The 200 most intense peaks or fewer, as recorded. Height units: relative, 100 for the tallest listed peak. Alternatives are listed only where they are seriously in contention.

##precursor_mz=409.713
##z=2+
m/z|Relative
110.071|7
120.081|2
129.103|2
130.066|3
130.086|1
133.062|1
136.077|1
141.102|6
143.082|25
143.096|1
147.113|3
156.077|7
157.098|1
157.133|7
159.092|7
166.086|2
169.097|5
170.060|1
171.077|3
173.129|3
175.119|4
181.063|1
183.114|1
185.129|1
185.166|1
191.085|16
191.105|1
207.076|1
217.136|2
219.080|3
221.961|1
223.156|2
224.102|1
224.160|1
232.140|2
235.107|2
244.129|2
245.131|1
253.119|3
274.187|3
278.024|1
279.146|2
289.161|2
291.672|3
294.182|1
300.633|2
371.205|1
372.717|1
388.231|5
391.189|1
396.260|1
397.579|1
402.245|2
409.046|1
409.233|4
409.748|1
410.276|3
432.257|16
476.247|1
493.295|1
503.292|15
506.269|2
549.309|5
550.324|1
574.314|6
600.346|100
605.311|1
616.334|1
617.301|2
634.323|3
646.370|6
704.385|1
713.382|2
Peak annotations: y1 +R (175.119), y2 +G (232.140), y4 +SL (432.257), y5 +A (503.292), y6 +P (600.346), b2 +SM (219.080), y6-18^2+ (291.672), y7-18 (713.382), a2 (191.085), internal-PA-28 (141.102), internal-PA (169.097)
Candidate: SMPASLGR
How sure: fairly confident
Theoretical neutral mass: 817.4116 Da
Bond coverage: 5 of 7
From protein: Matrin-3 (MATR3, P43243)
Residues: 37-44
Protein's organism: Homo sapiens
Termini: one end was not made by the enzyme

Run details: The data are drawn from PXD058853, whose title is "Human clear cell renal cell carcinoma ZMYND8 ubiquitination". The sample originates from Homo sapiens. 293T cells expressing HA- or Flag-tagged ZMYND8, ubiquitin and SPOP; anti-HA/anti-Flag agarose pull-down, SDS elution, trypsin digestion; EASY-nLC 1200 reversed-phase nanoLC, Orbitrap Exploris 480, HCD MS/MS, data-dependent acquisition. Sample conditions: strain: HEK293T; material: cell lysate immunoprecipitate; genotype: overexpression of tagged ZMYND8, ubiquitin and SPOP. The protease used was trypsin. Fragments with a clear isotope pattern were recalculated as singly charged ions.